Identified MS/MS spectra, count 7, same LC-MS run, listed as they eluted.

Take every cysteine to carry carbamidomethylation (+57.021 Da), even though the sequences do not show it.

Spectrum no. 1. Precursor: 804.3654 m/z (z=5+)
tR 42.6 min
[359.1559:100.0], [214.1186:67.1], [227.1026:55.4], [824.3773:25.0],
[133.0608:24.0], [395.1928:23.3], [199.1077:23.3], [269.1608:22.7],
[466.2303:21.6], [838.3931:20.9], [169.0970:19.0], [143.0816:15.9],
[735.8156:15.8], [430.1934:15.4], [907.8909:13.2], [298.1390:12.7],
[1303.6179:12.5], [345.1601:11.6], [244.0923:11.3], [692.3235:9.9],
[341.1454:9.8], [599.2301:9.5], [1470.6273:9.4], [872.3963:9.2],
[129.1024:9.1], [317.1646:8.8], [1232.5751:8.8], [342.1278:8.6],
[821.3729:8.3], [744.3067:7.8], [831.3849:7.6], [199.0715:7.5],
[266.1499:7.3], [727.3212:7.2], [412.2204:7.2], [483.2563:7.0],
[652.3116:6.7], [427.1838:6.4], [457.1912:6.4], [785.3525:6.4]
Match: AAAMPTEESEAKPAEEGDVVGASEPDAKAPEEPPAEAPEN, probable
Error: -1.3 ppm
Protein: Large ribosomal subunit protein bL17 (rplQ, P9WHD3)
Observed mass: 4016.791 Da
Order not fixed by the main ion series: P5-D18, V19-E24, P25-E32, P34-E36, P38-E39
Matched peaks: y1 +N = 133.0608 | y3 +PE = 359.1559 | y4 +A = 430.1934 | y7 +PAE = 727.3212 | y8 +P = 824.3773 | y16^2+ = 831.3849 | b2 +AA = 143.0816 | b3 +A = 214.1186 | b4 +M = 345.1601 | b18^2+ = 907.8909 | y2-H2O = 244.0923 | y3-H2O = 341.1454 | y3-NH3 = 342.1278 | a4 = 317.1646 | int PA = 169.0970 | int PT = 199.1077 | int EP = 227.1026 | int PPA = 266.1499 | int PAE = 298.1390 | int EPPA = 395.1928 | int PDAK = 412.2204 | int PAEE = 427.1838 | int PTEE = 457.1912 | int PPAEA = 466.2303 | int PDAKA = 483.2563 | int PAEEGD = 599.2301

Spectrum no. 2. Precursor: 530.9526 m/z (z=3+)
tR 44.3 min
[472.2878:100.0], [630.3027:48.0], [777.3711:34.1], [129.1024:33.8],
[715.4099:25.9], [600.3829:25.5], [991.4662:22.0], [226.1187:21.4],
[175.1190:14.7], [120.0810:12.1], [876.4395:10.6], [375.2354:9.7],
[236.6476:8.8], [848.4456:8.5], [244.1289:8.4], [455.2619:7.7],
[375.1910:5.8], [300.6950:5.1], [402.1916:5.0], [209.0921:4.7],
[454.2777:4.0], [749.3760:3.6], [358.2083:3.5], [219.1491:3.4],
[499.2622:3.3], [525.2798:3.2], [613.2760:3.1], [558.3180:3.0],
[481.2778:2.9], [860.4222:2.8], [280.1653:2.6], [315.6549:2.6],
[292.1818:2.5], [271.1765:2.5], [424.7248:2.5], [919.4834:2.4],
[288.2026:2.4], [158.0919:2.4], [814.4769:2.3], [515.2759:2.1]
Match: MNRLDFVDKPSLR, secure
Error: +0.7 ppm
Protein: Large ribosomal subunit protein bL19 (rplS, P9WHC9)
Observed mass: 1589.836 Da
Order not fixed by the main ion series: M1-R3
Matched peaks: y1 +R = 175.1190 | y2 +L = 288.2026 | y3 +S = 375.2354 | y4 +P = 472.2878 | y4^2+ = 236.6476 | y5 +K = 600.3829 | y5^2+ = 300.6950 | y6 +D = 715.4099 | y6^2+ = 358.2083 | y7 +V = 814.4769 | y8^2+ +F = 481.2778 | b3 +MNR = 402.1916 | b4 +L = 515.2759 | b5 +D = 630.3027 | b5^2+ = 315.6549 | b6 +F = 777.3711 | b7 +V = 876.4395 | b8 +D = 991.4662 | y1-NH3 = 158.0919 | y2-NH3 = 271.1765 | y4-H2O = 454.2777 | y4-NH3 = 455.2619 | y5-NH3^2+ = 292.1818 | b5-NH3 = 613.2760 | a6 = 749.3760 | a7 = 848.4456 | precursor-NH3^3+ = 525.2798 | int DK = 244.1289 | int NRLD = 499.2622 | immonium F = 120.0810

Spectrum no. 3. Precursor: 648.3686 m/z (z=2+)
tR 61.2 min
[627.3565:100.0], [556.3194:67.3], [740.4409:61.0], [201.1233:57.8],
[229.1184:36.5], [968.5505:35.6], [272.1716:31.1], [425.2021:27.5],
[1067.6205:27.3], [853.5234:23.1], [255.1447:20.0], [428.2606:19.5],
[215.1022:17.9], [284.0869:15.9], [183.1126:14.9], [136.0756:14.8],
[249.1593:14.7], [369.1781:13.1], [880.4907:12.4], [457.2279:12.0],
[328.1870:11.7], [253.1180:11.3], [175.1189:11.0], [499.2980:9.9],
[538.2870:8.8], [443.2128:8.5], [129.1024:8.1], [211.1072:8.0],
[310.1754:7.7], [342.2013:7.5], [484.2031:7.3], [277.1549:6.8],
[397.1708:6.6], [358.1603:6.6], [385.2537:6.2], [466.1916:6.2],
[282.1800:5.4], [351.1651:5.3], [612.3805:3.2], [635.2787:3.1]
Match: EVVDLLAGAGVPR, secure
Error: -1.4 ppm
Observed mass: 1294.723 Da
Order not fixed by the main ion series: E1-V2, A7-G8, G10-V11
Matched peaks: y1 +R = 175.1189 | y2 +P = 272.1716 | y4 +GV = 428.2606 | y5 +A = 499.2980 | y7 +AG = 627.3565 | y9 +LL = 853.5234 | y10 +D = 968.5505 | y11 +V = 1067.6205 | b2 +EV = 229.1184 | b3 +V = 328.1870 | b4 +D = 443.2128 | y2-NH3 = 255.1447 | b2-H2O = 211.1072 | b3-H2O = 310.1754 | b4-H2O = 425.2021 | b5-H2O = 538.2870 | a2 = 201.1233 | int VD = 215.1022 | int DLL = 342.2013

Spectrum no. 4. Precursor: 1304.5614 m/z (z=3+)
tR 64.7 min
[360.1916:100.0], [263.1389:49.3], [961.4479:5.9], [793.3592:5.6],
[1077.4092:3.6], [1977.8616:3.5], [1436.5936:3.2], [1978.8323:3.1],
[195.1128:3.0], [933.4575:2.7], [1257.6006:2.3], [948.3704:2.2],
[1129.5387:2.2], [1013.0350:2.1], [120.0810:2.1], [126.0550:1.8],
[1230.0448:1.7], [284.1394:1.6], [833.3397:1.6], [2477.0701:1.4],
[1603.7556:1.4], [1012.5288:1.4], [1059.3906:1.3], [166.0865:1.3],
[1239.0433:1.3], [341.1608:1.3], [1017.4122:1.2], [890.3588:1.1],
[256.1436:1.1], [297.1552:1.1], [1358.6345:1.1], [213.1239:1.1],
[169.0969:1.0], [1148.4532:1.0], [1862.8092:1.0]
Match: SGGFGSGSRPAPAQTSSASGDDPWGSAPASGSFGGGDDEPPF, probable
Error: +1.1 ppm
Observed mass: 3910.662 Da
Order not fixed by the main ion series: S1-R9, P10-A11, P12-A13, S16-A18, S19-D21, P23-A27, P28-F33, G35-E39
Matched peaks: y1 +F = 166.0865 | y2 +P = 263.1389 | y3 +P = 360.1916 | y8 = 833.3397 | y9 +G = 890.3588 | y15 = 1436.5936 | b9 = 793.3592 | b11 +PA = 961.4479 | b13 +PA = 1129.5387 | b14 +Q = 1257.6006 | b15 +T = 1358.6345 | b18 +SSA = 1603.7556 | b21 +SGD = 1862.8092 | b22 +D = 1977.8616 | b27-NH3^2+ = 1230.0448 | a11 = 933.4575 | int PA = 169.0969 | int PP = 195.1128 | int PW-CO = 256.1436 | int PW = 284.1394 | int PAQ = 297.1552 | int PWG = 341.1608 | immonium F = 120.0810 | b22 M+1 = 1978.8323

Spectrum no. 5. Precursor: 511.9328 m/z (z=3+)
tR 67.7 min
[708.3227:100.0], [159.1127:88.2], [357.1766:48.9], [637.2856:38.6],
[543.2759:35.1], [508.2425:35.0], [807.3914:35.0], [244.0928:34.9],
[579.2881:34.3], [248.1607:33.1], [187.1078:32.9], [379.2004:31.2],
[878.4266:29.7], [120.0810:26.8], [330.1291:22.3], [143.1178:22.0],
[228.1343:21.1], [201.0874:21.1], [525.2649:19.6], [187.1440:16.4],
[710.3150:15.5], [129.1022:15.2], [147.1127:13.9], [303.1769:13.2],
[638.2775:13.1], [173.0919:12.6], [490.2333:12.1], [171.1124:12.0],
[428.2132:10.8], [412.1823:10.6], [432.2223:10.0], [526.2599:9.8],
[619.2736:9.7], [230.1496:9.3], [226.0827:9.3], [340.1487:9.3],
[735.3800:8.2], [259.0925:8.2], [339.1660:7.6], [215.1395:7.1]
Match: SVINELAVAEEMTK, secure
Error: +0.6 ppm
Protein: Decaprenyl diphosphate synthase (uppS, P9WFF7)
Observed mass: 1532.777 Da
Order not fixed by the main ion series: S1-V2, I3-E5
Matched peaks: y1 +K = 147.1127 | y2 +T = 248.1607 | y3 +M = 379.2004 | y4 +E = 508.2425 | y5 +E = 637.2856 | y6 +A = 708.3227 | y7 +V = 807.3914 | y8 +A = 878.4266 | b2 +SV = 187.1078 | b5 +INE = 543.2759 | y1-H2O = 129.1022 | y2-H2O = 230.1496 | y4-H2O = 490.2333 | y5-H2O = 619.2736 | b5-H2O = 525.2649 | a2 = 159.1127 | int AV-CO = 143.1178 | int AV = 171.1124 | int AE-CO = 173.0919 | int AE = 201.0874 | int NE-H2O = 226.0827 | int IN = 228.1343 | int NE = 244.0928 | int EE = 259.0925 | int AEE = 330.1291 | int INE-H2O = 339.1660 | int INE = 357.1766 | int NELA = 428.2132 | b5-H2O M+1 = 526.2599

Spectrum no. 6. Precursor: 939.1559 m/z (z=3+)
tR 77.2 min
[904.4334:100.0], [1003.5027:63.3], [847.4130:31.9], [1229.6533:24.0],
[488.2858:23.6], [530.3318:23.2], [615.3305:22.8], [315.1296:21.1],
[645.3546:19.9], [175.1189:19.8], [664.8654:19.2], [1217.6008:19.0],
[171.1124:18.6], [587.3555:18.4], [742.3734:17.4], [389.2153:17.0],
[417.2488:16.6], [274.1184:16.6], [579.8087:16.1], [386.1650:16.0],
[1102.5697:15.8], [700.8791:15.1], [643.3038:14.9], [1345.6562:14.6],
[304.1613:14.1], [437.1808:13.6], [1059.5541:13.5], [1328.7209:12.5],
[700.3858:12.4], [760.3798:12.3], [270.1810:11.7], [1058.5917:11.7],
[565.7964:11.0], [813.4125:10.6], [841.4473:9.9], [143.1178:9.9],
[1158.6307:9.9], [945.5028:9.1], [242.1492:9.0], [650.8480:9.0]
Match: VAVFAVGEKADAAVAAGADVVGSDDLIER, secure
Error: +2.1 ppm
Protein: Large ribosomal subunit protein uL1 (rplA, P9WHC7)
Observed mass: 2814.446 Da
Order not fixed by the main ion series: V1-A2, G7-A12, G17-A18
Matched peaks: y1 +R = 175.1189 | y2 +E = 304.1613 | y4 +LI = 530.3318 | y5 +D = 645.3546 | y6 +D = 760.3798 | y7 +S = 847.4130 | y8 +G = 904.4334 | y9 +V = 1003.5027 | y10 +V = 1102.5697 | y11 +D = 1217.6008 | y13 +GA = 1345.6562 | b2 +VA = 171.1124 | b3 +V = 270.1810 | b4 +F = 417.2488 | b5 +A = 488.2858 | b6 +V = 587.3555 | b12^2+ = 579.8087 | b13 +A = 1229.6533 | b13^2+ = 615.3305 | b14 +V = 1328.7209 | b14^2+ = 664.8654 | b15^2+ +A = 700.3858 | y6-H2O = 742.3734 | a2 = 143.1178 | int AAV = 242.1492 | int AGAD = 315.1296 | int AVFA = 389.2153 | b15^2+ M+1 = 700.8791

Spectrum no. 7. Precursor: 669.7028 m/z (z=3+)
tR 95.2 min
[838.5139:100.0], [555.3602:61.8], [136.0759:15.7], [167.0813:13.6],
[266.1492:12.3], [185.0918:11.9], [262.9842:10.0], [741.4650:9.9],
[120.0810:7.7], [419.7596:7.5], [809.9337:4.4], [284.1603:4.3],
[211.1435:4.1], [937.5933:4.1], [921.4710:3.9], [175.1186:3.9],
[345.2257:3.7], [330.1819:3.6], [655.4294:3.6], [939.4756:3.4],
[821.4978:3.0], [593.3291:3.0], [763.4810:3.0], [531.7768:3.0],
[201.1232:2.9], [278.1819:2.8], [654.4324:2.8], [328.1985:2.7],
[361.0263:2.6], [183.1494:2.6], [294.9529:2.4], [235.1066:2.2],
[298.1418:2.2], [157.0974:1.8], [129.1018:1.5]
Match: FSLLDSLYMVPSVPIIGR, secure
Error: -2.2 ppm
Protein: Protein Rv3254 (Rv3254, O05897)
Observed mass: 2006.087 Da
Order not fixed by the main ion series: F1-S2, L3-Y8, P14-I15, I16-G17
Matched peaks: y1 +R = 175.1186 | y3 +IG = 345.2257 | y5 +PI = 555.3602 | y5^2+ = 278.1819 | y6 +V = 654.4324 | y7 +S = 741.4650 | y8 +P = 838.5139 | y8^2+ = 419.7596 | y9 +V = 937.5933 | b2 +FS = 235.1066 | b8 = 939.4756 | y3-NH3 = 328.1985 | y8-NH3 = 821.4978 | b3-H2O = 330.1819 | b8-H2O = 921.4710 | int PS-CO = 157.0974 | int PS-H2O = 167.0813 | int PI-CO = 183.1494 | int PS = 185.0918 | int SL = 201.1232 | int PI = 211.1435 | int VPS-H2O = 266.1492 | int VPS = 284.1603 | immonium F = 120.0810 | immonium Y = 136.0759

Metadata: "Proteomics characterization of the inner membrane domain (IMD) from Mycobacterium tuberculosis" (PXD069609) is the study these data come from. Source organism: Mycobacterium tuberculosis TBR27. Membrane domains of Mycobacterium tuberculosis were separated by sucrose density gradient into the inner membrane domain (IMD) and the conventional plasma membrane-cell wall fraction (PM-CW). Proteomes were compared in biological triplicates. A separate IP experiment used PyrD-HA to purify IMD vesicles, with wild-type as negative control. Membrane fractions pelleted, SDS-PAGE short run, in-gel trypsin digestion; nanoLC on C18 column, 150 min gradient, Q Exactive DDA, HCD. The proteins had been digested by trypsin. Which instrument? Q Exactive.